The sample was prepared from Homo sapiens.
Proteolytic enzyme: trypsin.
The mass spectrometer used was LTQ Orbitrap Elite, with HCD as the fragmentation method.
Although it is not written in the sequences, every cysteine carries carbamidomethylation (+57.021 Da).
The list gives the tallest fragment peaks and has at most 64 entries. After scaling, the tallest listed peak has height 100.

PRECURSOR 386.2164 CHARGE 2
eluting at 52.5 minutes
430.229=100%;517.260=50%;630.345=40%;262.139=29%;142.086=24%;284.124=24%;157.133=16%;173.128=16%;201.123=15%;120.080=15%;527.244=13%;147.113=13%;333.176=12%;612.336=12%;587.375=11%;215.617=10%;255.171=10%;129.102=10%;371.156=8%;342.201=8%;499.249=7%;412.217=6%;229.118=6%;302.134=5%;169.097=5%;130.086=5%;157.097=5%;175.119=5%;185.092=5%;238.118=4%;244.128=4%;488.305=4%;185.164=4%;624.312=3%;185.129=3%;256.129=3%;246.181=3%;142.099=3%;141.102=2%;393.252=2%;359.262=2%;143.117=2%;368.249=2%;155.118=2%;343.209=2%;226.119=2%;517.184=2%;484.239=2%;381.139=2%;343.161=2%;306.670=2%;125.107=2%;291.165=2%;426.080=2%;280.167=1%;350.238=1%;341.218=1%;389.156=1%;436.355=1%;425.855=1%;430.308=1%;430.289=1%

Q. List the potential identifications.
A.
* [Acetyl]-VLSPADK: very high, 99%

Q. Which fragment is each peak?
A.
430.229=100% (y(4));517.260=50% (y(5));630.345=40% (y(6));262.139=29% (y(2));142.086=24% (b(1));284.124=24% (int PAD);157.133=16% (unassigned);173.128=16% (int LS-CO);201.123=15% (int LS);120.080=15% (unassigned);527.244=13% (unassigned);147.113=13% (y(1));333.176=12% (y(3));612.336=12% (y(6)-H2O);587.375=11% (unassigned);215.617=10% (y(4)(2+));255.171=10% (b(2));129.102=10% (y(1)-H2O);371.156=8% (int SPAD);342.201=8% (b(3));499.249=7% (y(5)-H2O);412.217=6% (y(4)-H2O);229.118=6% (unassigned);302.134=5% (unassigned);169.097=5% (int PA);130.086=5% (y(1)-NH3);157.097=5% (int SP-CO);175.119=5% (unassigned);185.092=5% (int SP);238.118=4% (int SPA-H2O);244.128=4% (y(2)-H2O);488.305=4% (unassigned);185.164=4% (unassigned);624.312=3% (unassigned);185.129=3% (unassigned);256.129=3% (int SPA);246.181=3% (unassigned);142.099=3% (unassigned);141.102=2% (int PA-CO);393.252=2% (unassigned);359.262=2% (unassigned);143.117=2% (unassigned);368.249=2% (unassigned);155.118=2% (unassigned);343.209=2% (unassigned);226.119=2% (unassigned);517.184=2% (unassigned);484.239=2% (unassigned);381.139=2% (unassigned);343.161=2% (unassigned);306.670=2% (y(6)-H2O(2+));125.107=2% (unassigned);291.165=2% (unassigned);426.080=2% (unassigned);280.167=1% (unassigned);350.238=1% (unassigned);341.218=1% (unassigned);389.156=1% (unassigned);436.355=1% (unassigned);425.855=1% (unassigned);430.308=1% (unassigned);430.289=1% (unassigned)

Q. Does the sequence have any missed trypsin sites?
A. Missed sites: 0.

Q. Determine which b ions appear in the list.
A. b1, b2 and b3.

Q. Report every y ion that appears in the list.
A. y1, y2, y3, y4, y5 and y6.